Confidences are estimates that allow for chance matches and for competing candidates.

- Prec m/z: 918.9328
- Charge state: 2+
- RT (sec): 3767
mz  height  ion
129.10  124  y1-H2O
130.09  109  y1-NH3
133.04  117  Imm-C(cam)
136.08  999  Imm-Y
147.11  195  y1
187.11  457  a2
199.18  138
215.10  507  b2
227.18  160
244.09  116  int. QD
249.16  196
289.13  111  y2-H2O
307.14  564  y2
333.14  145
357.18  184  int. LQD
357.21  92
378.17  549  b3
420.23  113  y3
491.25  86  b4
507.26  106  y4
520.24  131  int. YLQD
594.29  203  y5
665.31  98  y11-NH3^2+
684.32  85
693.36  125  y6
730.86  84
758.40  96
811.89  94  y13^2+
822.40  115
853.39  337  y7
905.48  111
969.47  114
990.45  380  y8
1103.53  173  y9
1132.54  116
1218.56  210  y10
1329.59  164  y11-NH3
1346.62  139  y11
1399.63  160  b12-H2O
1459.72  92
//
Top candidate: DVYLQDIHC(+57.02)VSSLC(+57.02)K (confidence 0.99)
Formula: C78H125N21O26S2; Calculated mass: 1835.8546 Da; Share of listed intensity explained: 81%; Taxon: Homo sapiens; Neutral mass: 1835.851 Da; Residues the ladder does not order: D1-V2

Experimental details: Sample from Homo sapiens. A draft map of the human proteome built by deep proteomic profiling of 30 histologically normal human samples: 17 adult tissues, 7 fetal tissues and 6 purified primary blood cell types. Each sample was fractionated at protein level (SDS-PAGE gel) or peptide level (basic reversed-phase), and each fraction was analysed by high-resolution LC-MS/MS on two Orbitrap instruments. Conditions of this sample: clinical group: histologically normal; time: adult; material: natural killer cells; extract: SDS-PAGE gel protein fractionation; method: gel fractionation, LTQ Orbitrap Elite; fraction: 06. Proteins were digested with trypsin. The technique used to fragment the peptides was HCD.